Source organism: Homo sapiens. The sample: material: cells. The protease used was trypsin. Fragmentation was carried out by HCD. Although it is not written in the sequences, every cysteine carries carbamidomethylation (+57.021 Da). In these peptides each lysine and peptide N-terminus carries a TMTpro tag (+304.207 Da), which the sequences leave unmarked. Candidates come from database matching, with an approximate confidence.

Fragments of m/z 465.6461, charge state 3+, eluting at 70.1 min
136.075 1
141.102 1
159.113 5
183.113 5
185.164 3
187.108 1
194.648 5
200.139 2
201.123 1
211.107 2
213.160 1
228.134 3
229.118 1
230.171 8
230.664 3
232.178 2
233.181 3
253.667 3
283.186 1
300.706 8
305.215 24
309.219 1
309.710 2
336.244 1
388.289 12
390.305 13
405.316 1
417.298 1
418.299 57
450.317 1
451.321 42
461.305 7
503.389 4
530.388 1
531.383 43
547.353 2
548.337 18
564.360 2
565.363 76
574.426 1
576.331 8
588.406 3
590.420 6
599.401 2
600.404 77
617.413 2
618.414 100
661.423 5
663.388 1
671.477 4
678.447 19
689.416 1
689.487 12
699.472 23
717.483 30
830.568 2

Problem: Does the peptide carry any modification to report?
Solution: No modification to report.

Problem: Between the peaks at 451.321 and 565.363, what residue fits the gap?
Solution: gap=114.042; residue=asparagine (N); residue mass=114.043

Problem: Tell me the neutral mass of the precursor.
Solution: A neutral mass of 1393.916 Da follows from (m/z − 1.00728) × 3.

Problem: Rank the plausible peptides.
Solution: LISVLNK 99%

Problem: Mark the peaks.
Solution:
b3	618.414
b3-18	600.404
y2	565.363
b1	418.299
b2	531.383
y1	451.321
b4	717.483
whole tag	305.215
b4-18	699.472
y3	678.447
y2-17	548.337
a1	390.305
a4	689.487
a3	590.420
internal SV-28	159.113
internal IS-18	183.113
y3-17	661.423
a2	503.389
internal VL-28	185.164
internal LN	228.134
y2-18	547.353
b5	830.568
internal LN-28	200.139
y2^2+	283.186
internal SV	187.108
internal IS	201.123
internal VL	213.160

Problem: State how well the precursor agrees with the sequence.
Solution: Taking 465.6457 as the calculated m/z, the error equals +0.8 ppm.